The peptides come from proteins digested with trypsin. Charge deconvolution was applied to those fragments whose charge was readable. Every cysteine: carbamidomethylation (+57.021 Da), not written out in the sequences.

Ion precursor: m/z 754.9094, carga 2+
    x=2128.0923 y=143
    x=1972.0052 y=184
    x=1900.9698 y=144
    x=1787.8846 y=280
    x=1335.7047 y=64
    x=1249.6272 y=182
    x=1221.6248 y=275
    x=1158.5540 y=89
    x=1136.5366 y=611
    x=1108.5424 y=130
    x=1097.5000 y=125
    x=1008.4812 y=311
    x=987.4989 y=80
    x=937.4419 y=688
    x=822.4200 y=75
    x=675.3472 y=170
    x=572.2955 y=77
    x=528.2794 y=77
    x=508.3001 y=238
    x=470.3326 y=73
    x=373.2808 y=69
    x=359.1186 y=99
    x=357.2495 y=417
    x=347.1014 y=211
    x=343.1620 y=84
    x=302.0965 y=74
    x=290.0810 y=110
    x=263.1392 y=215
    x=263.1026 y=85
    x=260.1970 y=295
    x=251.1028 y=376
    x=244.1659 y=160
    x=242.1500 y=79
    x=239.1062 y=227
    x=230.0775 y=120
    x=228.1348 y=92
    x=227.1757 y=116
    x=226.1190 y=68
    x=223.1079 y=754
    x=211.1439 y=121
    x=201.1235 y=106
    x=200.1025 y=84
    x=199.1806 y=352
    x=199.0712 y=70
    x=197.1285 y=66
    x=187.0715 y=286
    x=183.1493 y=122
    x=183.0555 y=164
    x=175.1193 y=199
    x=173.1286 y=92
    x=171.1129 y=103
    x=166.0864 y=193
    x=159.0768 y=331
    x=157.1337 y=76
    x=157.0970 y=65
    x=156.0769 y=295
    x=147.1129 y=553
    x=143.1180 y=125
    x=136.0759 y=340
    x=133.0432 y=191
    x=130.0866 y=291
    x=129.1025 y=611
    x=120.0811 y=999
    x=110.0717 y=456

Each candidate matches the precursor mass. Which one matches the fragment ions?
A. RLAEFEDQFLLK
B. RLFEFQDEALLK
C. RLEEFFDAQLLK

Answer: C
b and y ions matched to peaks: 5 for A, 5 for B and 10 for C.

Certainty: 99%
Marked peaks:
* 147.11 = y1
* 260.20 = y2
* 373.28 = y3
* 528.28 = b4
* 675.35 = b5
* 822.42 = b6
* 937.44 = b7
* 1008.48 = b8
* 1136.54 = b9
* 1249.63 = b10
* 129.10 = y1-H2O
* 130.09 = y1-NH3
* 1221.62 = y10-H2O
* 1108.54 = a9
* 120.08 = Imm-F